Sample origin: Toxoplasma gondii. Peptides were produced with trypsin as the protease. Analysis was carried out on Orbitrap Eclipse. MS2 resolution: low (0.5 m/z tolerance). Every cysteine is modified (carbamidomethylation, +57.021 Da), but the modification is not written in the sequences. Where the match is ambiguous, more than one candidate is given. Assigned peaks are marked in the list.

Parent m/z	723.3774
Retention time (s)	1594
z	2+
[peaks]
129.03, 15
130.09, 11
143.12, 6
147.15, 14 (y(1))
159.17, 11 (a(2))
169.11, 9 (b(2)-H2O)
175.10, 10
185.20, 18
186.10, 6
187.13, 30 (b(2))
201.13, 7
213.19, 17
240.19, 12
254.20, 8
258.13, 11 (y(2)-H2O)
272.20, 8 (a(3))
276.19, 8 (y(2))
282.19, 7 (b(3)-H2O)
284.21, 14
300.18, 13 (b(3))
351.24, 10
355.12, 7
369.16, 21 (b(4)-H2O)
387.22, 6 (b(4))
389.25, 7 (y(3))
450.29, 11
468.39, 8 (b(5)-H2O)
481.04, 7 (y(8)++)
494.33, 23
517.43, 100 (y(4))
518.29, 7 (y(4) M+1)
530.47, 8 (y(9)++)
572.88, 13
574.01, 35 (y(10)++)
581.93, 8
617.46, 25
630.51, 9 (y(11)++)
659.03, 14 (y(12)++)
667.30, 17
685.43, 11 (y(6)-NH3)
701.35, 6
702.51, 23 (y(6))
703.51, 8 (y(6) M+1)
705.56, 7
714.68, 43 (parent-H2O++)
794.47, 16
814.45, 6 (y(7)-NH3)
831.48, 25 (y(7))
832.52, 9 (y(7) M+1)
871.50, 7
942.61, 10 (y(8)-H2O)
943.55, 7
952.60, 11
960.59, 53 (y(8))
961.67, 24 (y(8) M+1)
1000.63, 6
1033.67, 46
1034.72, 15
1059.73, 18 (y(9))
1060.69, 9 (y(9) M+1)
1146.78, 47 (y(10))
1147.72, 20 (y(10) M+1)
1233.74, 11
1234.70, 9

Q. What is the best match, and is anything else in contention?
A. EGISVEEGQKLEK (secure, 99%)

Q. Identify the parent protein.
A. G protein gamma domain-containing protein (TGRH88_005250, A0A7J6KFX7), residues 2794 to 2806.